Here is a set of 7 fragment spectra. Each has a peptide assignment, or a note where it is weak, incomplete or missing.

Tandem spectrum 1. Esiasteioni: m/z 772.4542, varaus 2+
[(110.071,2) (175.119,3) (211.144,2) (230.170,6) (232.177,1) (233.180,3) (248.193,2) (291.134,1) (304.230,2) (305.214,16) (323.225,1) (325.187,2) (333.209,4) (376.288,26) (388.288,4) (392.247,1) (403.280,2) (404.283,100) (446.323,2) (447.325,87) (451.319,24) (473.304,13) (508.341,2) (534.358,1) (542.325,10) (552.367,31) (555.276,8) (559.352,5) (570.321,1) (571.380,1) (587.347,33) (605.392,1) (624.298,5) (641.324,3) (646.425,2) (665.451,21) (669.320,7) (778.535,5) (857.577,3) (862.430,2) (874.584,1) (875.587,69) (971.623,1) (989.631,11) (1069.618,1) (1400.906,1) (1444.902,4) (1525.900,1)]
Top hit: [+304.2071]-VC[+47.9847]NPIITK[+304.2071] - 0.40
Labelled peaks: 404.283 = b1, 875.587 = y5, 552.367 = y2, 376.288 = a1, 451.319 = y1, 665.451 = y3, 305.214 = intact tag, 989.631 = y6, 555.276 = b2, 669.320 = b3, 778.535 = y4, 641.324 = a3, 857.577 = y5-H2O, 325.187 = NPI internal, 211.144 = PI internal, 862.430 = b5-NH3, 971.623 = y6-H2O, 534.358 = y2-H2O

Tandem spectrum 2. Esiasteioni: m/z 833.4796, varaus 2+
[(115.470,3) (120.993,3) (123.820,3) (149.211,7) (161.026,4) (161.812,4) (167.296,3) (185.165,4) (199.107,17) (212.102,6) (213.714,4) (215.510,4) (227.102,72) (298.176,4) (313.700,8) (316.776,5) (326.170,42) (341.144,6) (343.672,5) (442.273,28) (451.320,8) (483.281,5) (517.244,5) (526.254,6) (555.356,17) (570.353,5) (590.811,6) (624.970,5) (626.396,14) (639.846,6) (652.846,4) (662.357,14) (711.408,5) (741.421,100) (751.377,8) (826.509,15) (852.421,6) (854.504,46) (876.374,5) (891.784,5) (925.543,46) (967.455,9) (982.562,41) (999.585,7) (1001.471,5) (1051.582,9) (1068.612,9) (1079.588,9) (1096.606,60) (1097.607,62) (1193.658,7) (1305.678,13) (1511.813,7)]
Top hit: [TMTpro]-HIADLAGNPEVIL - 0.99
Labelled peaks: 741.421 = b4, 227.102 = PE internal, 1097.607 = b8+i, 1096.606 = b8, 925.543 = b6, 854.504 = b5, 326.170 = PEV internal, 982.562 = b7, 442.273 = b1, 199.107 = PE-CO internal, 555.356 = b2, 826.509 = a5, 626.396 = b3, 1305.678 = b10-NH3, 1068.612 = a8, 1079.588 = b8-NH3, 1193.658 = b9, 212.102 = NP internal, 341.144 = NPE internal, 570.353 = y5, 652.846 = b10-H2O^2

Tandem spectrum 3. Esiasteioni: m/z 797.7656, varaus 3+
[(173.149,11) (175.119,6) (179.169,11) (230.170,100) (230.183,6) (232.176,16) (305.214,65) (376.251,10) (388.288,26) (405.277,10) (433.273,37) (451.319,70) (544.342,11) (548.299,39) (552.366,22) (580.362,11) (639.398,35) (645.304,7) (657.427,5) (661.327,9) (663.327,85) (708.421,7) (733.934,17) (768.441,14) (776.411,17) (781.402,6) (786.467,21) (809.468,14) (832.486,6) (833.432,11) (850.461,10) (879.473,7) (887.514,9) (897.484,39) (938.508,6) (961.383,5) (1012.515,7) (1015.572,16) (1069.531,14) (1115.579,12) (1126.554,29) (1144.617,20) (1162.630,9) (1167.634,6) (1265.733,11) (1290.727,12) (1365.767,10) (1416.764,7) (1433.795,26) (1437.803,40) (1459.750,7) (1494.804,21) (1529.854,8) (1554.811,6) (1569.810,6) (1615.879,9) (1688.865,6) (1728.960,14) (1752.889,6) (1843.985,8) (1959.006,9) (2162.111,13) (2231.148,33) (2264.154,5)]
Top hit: [TMTpro]-QDDLGK[TMTpro]GGN[Deamidated]EESTK[TMTpro] - 0.99
Labelled peaks: 663.327 = b3, 451.319 = y1, 305.214 = intact tag, 548.299 = b2, 897.484 = y5, 433.273 = b1, 639.398 = y3, 1126.554 = y8, 552.366 = y2, 1494.804 = b9, 776.411 = b4, 768.441 = y4, 1728.960 = y11, 1069.531 = y7, 1265.733 = b6, 833.432 = b5, 405.277 = a1, 1959.006 = y13, 1615.879 = y10, 1843.985 = y12, 879.473 = y5-H2O, 1012.515 = y6, 1752.889 = b11

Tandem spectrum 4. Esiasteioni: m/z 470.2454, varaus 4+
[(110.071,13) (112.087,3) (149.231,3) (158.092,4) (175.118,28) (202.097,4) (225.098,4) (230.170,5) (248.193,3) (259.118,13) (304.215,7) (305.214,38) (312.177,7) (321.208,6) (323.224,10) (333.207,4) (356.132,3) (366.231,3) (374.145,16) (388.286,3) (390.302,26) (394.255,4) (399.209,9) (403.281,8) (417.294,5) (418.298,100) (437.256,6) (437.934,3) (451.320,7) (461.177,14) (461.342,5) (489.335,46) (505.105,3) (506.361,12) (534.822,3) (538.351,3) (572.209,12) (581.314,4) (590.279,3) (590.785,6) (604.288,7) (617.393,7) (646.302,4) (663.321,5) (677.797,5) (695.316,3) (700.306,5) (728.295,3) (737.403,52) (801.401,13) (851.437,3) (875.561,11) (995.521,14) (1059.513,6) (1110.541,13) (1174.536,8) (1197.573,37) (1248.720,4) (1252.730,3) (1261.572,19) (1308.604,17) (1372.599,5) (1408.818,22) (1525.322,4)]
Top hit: [TMTpro]-LAQSNGW[Oxidation]GVM[Oxidation]VSHR - 0.70
Labelled peaks: 418.298 = b1, 737.403 = y7-CH4SO, 489.335 = b2, 305.214 = intact tag, 1197.573 = y11-CH4SO, 175.118 = y1, 390.302 = a1, 1261.572 = y11, 374.145 = NGW[Oxidation] internal, 461.177 = SNGW[Oxidation] internal, 110.071 = imm H, 1110.541 = y10-CH4SO, 801.401 = y7, 399.209 = y3, 1174.536 = y10, 312.177 = y2, 617.393 = b3, 663.321 = y12-CH4SO^2, 461.342 = a2, 1372.599 = y12-NH3, 581.314 = y5-CH4SO, 158.092 = y1-NH3, 225.098 = SH internal, 695.316 = y12^2, 112.087 = imm R-NH3

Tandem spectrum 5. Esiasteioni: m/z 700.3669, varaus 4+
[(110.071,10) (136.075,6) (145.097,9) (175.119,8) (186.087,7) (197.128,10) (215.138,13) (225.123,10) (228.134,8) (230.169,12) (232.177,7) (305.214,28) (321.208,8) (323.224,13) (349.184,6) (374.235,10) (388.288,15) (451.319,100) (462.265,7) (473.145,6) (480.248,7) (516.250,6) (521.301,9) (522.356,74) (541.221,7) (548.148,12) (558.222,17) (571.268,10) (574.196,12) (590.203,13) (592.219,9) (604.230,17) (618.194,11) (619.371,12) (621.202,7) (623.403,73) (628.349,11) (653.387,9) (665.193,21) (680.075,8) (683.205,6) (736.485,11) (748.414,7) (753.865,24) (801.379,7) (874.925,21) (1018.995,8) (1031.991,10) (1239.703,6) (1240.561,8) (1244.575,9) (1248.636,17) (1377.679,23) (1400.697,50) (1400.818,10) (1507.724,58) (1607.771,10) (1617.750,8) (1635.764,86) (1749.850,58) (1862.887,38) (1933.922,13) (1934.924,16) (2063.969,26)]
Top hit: [TMTpro]-ELTERAEDEEEINAELTAK[TMTpro] - 0.80
Labelled peaks: 451.319 = y1, 1635.764 = b11, 522.356 = y2, 623.403 = y3, 1862.887 = b13, 305.214 = intact tag, 753.865 = b10^2, 1377.679 = b9, 874.925 = b12^2, 1248.636 = b8, 1934.924 = b14+i, 215.138 = LT internal, 1933.922 = b14, 736.485 = y4, 1607.771 = a11, 1031.991 = b15^2, 197.128 = LT-H2O internal, 1617.750 = b11-H2O, 228.134 = IN internal, 186.087 = NA internal

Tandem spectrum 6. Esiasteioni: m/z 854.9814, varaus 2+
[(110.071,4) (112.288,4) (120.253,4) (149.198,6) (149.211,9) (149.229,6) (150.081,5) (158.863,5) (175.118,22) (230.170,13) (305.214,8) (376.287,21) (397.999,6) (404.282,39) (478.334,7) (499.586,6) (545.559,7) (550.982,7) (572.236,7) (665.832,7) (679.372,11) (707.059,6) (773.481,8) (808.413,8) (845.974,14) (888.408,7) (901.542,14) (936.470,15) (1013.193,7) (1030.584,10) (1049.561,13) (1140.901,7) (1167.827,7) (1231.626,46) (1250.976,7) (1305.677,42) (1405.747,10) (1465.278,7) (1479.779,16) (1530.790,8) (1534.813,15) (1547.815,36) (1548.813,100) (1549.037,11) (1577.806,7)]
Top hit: [TMTpro]-VGW[Dioxidation]EQLLTSIAR - 0.90
Labelled peaks: 1231.626 = y10-NH3, 1305.677 = y11, 404.282 = b1, 175.118 = y1, 376.287 = a1, 936.470 = b5, 845.974 = parent-H2O^2, 901.542 = y8, 1049.561 = b6, 679.372 = b3, 1030.584 = y9, 808.413 = b4, 773.481 = y7, 305.214 = intact tag

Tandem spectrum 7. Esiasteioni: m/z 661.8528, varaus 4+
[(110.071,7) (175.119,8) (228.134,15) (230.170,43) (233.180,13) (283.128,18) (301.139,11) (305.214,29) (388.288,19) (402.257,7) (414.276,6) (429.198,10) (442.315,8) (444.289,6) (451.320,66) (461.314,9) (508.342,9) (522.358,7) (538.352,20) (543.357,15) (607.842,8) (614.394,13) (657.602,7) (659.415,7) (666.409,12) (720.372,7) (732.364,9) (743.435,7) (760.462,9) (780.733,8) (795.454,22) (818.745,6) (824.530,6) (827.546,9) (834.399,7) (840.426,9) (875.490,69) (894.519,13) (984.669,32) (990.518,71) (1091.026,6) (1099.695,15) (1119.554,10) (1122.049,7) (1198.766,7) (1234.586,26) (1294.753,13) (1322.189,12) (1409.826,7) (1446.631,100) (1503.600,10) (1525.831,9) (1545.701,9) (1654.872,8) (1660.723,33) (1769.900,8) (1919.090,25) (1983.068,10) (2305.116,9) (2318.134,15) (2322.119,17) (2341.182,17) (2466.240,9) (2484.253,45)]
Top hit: [TMTpro]-RVAEDDEDD[Dehydrated]DVDTK[TMTpro]K[TMTpro] - 0.45; [TMTpro]-RVAEDDEDDD[Dehydrated]VDTK[TMTpro]K[TMTpro] - 0.45
Labelled peaks, taking the likeliest candidate: 1446.631 = b10, 990.518 = b6, 875.490 = b5, 451.320 = y1, 1660.723 = b12, 984.669 = y3, 305.214 = intact tag, 1234.586 = b8, 543.357 = b2-NH3, 1099.695 = y4, 614.394 = b3-NH3, 1119.554 = b7, 1545.701 = b11, 760.462 = b4, 1525.831 = y8, 461.314 = b1, 1654.872 = y9, 442.315 = y2^2, 1769.900 = y10, 1198.766 = y5, 743.435 = b4-NH3, 657.602 = parent-NH3^4

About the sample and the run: The sample comes from Mus musculus. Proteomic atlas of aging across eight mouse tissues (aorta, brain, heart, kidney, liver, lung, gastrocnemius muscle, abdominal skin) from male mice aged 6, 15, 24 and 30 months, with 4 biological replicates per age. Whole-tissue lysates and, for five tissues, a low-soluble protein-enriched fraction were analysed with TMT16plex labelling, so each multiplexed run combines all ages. Protein cleavage by trypsin. The mass spectrometer was Orbitrap Fusion Lumos.